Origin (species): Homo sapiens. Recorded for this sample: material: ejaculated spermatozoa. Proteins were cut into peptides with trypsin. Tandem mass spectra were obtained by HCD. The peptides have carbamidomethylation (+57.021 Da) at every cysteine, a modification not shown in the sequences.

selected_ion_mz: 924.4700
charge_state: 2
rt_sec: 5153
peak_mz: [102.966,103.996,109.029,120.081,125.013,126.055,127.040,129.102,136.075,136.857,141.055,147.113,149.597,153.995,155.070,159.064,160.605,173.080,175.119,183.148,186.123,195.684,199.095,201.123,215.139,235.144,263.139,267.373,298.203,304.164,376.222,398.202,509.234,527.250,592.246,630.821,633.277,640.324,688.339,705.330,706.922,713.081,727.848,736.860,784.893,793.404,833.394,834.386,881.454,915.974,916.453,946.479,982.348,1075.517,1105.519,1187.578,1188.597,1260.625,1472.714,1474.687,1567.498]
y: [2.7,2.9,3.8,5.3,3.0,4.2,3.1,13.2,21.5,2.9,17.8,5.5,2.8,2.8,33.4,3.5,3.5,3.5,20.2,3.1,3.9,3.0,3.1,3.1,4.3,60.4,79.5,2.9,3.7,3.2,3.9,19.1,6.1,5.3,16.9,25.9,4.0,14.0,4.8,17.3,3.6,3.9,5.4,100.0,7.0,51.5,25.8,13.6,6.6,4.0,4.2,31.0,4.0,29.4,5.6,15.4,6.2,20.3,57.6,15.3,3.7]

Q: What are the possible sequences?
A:
  YVLPDGKEIQLCQER (0.99)

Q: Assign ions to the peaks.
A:
136.075: imm Y
175.119: y1
186.123: int(GK)
235.144: a2
263.139: b2
304.164: y2
376.222: b3
398.202: int(PDGK)
592.246: y4
630.821: y10(2+)
640.324: int(PDGKEI)
688.339: y11(2+)
705.330: y5
727.848: y12-18(2+)
736.860: y12(2+)
784.893: y13-17(2+)
793.404: y13(2+)
833.394: y6
946.479: y7
1075.517: y8
1260.625: y10
1472.714: y12

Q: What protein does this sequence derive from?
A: Actin-like protein 7A (ACTL7A, Q9Y615), residues 301 to 315.

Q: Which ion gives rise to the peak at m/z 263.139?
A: The peak at m/z 263.139 belongs to b2, i.e. the first 2 residues (YV), charge 1+.

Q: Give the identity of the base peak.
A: That's y12(2+) at m/z 736.860, in other words the last 12 residues (PDGKEIQLCQER), charge 2+.